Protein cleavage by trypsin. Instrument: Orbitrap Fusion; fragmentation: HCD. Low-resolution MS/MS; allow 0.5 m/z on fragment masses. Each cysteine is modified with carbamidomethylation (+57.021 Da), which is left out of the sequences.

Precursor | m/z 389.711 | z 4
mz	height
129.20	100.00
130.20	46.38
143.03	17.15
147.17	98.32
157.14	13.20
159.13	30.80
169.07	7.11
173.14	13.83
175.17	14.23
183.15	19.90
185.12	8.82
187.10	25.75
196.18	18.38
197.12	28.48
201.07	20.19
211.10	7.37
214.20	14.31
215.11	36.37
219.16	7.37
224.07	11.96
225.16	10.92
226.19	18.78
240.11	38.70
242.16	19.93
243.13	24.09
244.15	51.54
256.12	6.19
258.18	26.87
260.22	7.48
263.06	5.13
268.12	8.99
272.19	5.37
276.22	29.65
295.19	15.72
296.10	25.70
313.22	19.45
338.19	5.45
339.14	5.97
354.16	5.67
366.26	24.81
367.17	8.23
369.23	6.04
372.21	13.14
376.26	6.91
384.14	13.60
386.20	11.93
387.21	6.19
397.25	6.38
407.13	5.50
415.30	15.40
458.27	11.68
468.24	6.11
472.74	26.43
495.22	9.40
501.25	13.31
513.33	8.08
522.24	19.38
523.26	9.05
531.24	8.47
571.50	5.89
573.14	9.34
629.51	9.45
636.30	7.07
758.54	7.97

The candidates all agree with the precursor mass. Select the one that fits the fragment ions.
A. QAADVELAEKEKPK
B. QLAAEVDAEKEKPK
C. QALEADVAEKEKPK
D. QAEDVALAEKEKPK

Option B, QLAAEVDAEKEKPK. Totals of matched b and y ions: 9 for A, 14 for B, 11 for C and 9 for D.

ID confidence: 99%
What each peak is:
- 147.17: y1
- 244.15: y2
- 372.21: y3
- 501.25: y4
- 629.51: y5
- 758.54: y6
- 472.74: y8^2+
- 522.24: y9^2+
- 242.16: b2
- 313.22: b3
- 384.14: b4
- 513.33: b5
- 129.20: y1-H2O
- 226.19: y2-H2O
- 224.07: b2-H2O
- 295.19: b3-H2O
- 296.10: b3-NH3
- 366.26: b4-H2O
- 495.22: b5-H2O
- 214.20: a2
- 415.30: y7^2+ or y11^3+
- 367.17: b4-H2O isotope